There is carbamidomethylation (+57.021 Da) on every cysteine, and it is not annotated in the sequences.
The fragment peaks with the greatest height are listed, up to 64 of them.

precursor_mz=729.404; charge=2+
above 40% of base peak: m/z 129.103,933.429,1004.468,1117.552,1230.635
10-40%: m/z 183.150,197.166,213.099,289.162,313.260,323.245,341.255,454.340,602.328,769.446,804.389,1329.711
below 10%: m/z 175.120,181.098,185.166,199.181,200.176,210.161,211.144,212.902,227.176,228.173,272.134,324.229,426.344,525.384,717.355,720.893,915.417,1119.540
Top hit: KVLLAESDALENR
Certainty: high
PTMs: none
Intensity explained: 78%
Bond coverage: 10 of 12
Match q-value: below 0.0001
Species: Brucella abortus
Peak identities: {"175.12": "y1+", "199.18": "int. LL-CO", "200.18": "a2+", "210.16": "b2-H2O+", "211.14": "b2-NH3+", "227.18": "int. LL", "228.17": "b2+", "272.13": "y2-NH3+", "289.16": "y2+", "313.26": "a3+", "323.25": "b3-H2O+", "324.23": "b3-NH3+", "341.26": "b3+", "426.34": "a4+", "454.34": "b4+", "525.38": "b5+", "602.33": "y5+", "717.36": "y6+", "720.89": "precursor-NH3++", "804.39": "y7+", "915.42": "y8-H2O+", "933.43": "y8+", "1004.47": "y9+", "1117.55": "y10+", "1230.64": "y11+", "1329.71": "y12+"}

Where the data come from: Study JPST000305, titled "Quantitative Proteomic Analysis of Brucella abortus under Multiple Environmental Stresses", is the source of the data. The analysed material came from Brucella abortus. The proteins had been digested by trypsin. Recorded on Q Exactive.